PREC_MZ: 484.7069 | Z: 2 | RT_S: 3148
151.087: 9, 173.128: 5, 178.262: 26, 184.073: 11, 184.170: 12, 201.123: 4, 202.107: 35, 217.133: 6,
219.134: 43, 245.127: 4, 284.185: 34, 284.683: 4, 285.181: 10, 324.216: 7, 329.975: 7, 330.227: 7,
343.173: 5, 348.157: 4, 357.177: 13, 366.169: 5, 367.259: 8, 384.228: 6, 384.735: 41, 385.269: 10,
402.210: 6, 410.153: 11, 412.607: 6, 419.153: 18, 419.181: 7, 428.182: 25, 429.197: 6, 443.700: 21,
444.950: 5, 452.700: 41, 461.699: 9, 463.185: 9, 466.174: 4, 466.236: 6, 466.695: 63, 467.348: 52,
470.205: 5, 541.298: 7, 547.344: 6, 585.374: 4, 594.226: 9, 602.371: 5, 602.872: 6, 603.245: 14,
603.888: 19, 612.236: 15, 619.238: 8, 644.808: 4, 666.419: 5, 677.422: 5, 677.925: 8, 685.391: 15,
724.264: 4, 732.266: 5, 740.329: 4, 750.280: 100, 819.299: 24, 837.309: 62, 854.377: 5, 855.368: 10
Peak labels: [(219.134, "y2 +SL"), (366.169, "y3 +M[Oxidation]"), (612.236, "y5 +MD"), (740.329, "y6 +K"), (428.182, "y7++ +D"), (357.177, "b3 +[Acetyl]-ADK"), (603.245, "b5 +MD"), (750.280, "b6 +M[Oxidation]"), (837.309, "b7 +S"), (201.123, "y2-H2O"), (348.157, "y3-H2O"), (463.185, "y4-H2O"), (594.226, "y5-H2O"), (419.181, "y7-H2O++"), (470.205, "b4-H2O"), (732.266, "b6-H2O"), (819.299, "b7-H2O"), (410.153, "b7-H2O++")]
Ranking:
* [Acetyl]-ADKMDM[Oxidation]SL (firm, 98%)
Theoretical neutral mass: 967.3991 Da; Explained intensity: 38%; Backbone bonds with an ion: 6 of 7; Protein: THO complex subunit 4 (ALYREF, Q86V81); Location: 2-9; Protein's organism: Homo sapiens; Precursor neutral mass: 967.399 Da; Order not shown by the fragments: M4-D5

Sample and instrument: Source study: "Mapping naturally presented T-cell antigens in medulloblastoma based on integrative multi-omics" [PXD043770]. Origin (species): Homo sapiens. Recorded for this sample: material: brain tumor tissue; clinical group: medulloblastoma; extract: HLA class I immunoprecipitation (W6/32). These peptides were analyzed without prior protease digestion. Data were collected with CID fragmentation on Orbitrap Fusion Lumos.